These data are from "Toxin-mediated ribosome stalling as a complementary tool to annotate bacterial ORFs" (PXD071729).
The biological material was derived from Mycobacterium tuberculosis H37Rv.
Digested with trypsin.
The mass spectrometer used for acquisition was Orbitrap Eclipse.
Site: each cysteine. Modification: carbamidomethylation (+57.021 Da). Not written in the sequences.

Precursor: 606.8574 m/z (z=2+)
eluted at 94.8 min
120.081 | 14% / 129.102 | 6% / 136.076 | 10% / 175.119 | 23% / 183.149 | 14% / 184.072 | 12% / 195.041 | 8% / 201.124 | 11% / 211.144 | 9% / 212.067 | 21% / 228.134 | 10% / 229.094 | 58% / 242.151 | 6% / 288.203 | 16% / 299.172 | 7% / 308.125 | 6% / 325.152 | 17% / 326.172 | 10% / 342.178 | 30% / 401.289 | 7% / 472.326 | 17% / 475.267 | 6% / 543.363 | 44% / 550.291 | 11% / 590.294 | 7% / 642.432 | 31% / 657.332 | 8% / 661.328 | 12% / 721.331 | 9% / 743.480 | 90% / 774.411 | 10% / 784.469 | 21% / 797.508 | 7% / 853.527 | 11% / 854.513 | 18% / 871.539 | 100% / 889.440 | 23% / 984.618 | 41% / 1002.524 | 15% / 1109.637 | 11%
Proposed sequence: NNLQTVAALLR (prob. 99%)
Modified residues: none; Calculated monoisotopic mass: 1211.6986 Da; Bond coverage: 9 of 10; From protein: Sensor histidine kinase PdtaS (pdtaS, P9WGL5); Location: 307-317; Protein's organism: Mycobacterium tuberculosis
What each peak is:
175.119 y(1)
201.124 internal-TV
212.067 b(2)-NH3
228.134 internal-NL
229.094 b(2)
242.151 internal-LQ
288.203 y(2)
325.152 b(3)-NH3
342.178 b(3)
401.289 y(3)
472.326 y(4)
543.363 y(5)
642.432 y(6)
743.480 y(7)
853.527 y(8)-H2O
854.513 y(8)-NH3
871.539 y(8)
984.618 y(9)